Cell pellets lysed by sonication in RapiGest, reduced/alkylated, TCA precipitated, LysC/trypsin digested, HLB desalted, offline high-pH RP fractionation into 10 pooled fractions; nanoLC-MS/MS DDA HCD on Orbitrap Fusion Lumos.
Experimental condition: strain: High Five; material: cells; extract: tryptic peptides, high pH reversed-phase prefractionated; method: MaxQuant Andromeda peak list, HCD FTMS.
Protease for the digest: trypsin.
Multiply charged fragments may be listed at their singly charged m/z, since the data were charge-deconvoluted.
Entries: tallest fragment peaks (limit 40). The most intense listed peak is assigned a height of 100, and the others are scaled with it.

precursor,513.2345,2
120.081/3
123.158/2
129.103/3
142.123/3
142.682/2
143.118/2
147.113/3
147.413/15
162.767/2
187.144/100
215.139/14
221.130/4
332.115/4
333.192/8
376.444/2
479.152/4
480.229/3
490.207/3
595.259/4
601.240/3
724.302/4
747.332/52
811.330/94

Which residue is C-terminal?
Lysine (K)

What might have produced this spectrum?
TISEDM(+15.99)WK
Estimated probability: 0.99

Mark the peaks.
147.11: y1 +K
333.19: y2 +W
480.23: y3 +M(+15.99)
595.26: y4 +D
724.30: y5 +E
811.33: y6 +S
215.14: b2 +TI
129.10: y1-H2O
747.33: y6-CH4SO
187.14: a2

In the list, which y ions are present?
y1, y2, y3, y4, y5 and y6.

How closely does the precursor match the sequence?
Error in ppm: +0.9 (calculated m/z 513.2341).

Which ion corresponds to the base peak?
At m/z 187.144: a2, corresponding to the first 2 residues (TI), charge 1+, minus CO.